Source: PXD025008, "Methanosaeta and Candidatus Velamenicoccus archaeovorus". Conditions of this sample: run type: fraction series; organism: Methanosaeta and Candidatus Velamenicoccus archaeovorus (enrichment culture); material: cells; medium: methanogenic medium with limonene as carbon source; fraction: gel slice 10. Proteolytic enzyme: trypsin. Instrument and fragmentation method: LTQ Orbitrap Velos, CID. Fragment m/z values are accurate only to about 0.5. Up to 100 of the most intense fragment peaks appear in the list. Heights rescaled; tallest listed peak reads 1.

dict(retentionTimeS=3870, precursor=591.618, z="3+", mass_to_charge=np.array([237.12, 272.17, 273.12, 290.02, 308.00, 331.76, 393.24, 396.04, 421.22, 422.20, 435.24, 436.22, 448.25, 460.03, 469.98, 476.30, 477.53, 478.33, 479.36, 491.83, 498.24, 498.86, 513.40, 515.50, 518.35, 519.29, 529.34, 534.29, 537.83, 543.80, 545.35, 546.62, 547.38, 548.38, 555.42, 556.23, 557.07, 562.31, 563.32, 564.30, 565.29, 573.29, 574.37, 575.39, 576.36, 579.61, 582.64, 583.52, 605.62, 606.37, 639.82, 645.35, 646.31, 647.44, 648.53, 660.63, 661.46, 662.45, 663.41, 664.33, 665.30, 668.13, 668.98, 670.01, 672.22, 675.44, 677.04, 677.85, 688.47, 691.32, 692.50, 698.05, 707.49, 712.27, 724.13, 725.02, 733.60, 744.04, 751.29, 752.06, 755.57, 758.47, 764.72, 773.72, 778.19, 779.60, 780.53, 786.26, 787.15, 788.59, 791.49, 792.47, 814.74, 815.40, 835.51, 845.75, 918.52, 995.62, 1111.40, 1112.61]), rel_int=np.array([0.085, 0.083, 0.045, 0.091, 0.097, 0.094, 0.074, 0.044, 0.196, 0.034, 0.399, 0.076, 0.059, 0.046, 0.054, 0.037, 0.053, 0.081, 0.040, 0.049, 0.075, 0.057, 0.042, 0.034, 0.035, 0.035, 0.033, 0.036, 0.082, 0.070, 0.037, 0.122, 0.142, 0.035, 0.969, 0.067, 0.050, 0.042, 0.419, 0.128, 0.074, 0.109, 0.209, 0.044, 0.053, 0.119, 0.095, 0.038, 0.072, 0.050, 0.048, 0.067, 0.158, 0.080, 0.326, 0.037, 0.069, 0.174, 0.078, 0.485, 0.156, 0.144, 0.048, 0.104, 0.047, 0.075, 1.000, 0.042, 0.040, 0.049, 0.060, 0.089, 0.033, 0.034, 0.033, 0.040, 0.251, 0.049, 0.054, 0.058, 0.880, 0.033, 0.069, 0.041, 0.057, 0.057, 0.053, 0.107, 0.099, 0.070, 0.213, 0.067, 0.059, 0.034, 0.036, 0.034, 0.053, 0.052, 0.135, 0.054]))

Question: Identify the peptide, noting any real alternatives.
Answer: GSYLGWNGFEVQYPR (prob. 0.99)

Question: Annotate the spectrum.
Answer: y2 (272.17); b3 (308.00); y5++ (331.76); b4 (421.22); b4 13C (422.20); y3 (435.24); y3 13C (436.22); b5 (478.33); y8++ (498.24); y4-H2O (545.35); b10-H2O++ (547.38); y9++ (555.42); y4 (563.32); y4 13C (564.30); y5-NH3 (645.35); b6-H2O (646.31); b6-H2O 13C (647.44); y10++ (648.53); y5 (662.45); y5 13C (663.41); b6 (664.33); b6 13C (665.30); b12++ (670.01); y11++ (677.04); y12++ (733.60); y6 (791.49); y6 13C (792.47); b10 (1111.40)

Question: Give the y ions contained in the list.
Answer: y2, y3, y4, y5, y6, y8, y9, y10, y11 and y12.

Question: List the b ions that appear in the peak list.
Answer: b3, b4, b5, b6, b10 and b12.

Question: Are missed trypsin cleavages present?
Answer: Missed cleavages: none.